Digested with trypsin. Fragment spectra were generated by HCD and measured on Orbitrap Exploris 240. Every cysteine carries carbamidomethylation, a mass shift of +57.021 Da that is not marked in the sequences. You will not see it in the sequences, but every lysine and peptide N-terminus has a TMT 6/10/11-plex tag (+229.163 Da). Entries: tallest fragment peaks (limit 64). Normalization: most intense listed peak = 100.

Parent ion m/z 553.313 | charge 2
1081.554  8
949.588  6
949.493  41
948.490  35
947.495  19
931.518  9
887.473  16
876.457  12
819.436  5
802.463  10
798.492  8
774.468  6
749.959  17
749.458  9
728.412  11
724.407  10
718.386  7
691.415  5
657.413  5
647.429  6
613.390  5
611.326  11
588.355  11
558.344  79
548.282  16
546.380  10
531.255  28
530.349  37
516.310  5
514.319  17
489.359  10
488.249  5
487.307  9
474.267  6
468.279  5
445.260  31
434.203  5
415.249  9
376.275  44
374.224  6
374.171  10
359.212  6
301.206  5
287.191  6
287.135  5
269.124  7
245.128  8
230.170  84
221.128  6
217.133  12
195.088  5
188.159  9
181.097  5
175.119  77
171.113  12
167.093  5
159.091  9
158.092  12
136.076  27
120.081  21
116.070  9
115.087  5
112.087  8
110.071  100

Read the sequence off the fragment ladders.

A neutral mass of 1104.611 Da follows from the precursor at m/z 553.313 with charge 2+.

y-ion series, C-terminus onward, starting at 19.018 (water plus a proton):
y1 175.119: +156.101 = R
y? 548.282: +373.163 = residues left unassigned
y? 718.386: +170.104 = a mass that would fit A + V, or G + L/I
y? 819.436: +101.050 = T
MH+ minus the last y ion: 286.18 = G with the terminal +229.16

b series | from N-terminus | start H+ (1.007):
b1 287.191: +286.184 = G with the terminal +229.16
b3 445.260: +158.069 = a mass that would fit A + S, or G + T
b4 558.344: +113.084 = L/I
b6 802.463: +244.119 = a mass that would fit F + P, or L/I + M
Difference between MH+ less water and the last b ion: 285.15 = a mass that would fit E + R, or V + W

Across the two ladders, b 445.260 to the complement of y 718.386: 57.02 = G
Across the two ladders, b 802.463 to the complement of y 175.119: 129.04 = E

From these steps alone: GTGL[244.119]ER. Leu and Ile weigh the same, so both are written L.

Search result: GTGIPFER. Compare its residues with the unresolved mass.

PF weighs 244.121, for the gap of 244.119.
Whole peptide: calculated 1104.613 Da, measured 1104.611.

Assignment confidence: 99%
Identified fragments: {"intact tag": 230.170, "b4": 558.344, "y1": 175.119, "a4": 530.349, "b3": 445.260, "y4-NH3": 531.255, "F immonium": 120.081, "y4": 548.282, "y1-NH3": 158.092, "b6": 802.463, "int PFE": 374.171, "R-NH3 immonium": 112.087, "y6": 718.386, "a6": 774.468, "b1": 287.191, "y2-NH3": 287.135, "y7": 819.436, "y3-NH3": 434.203}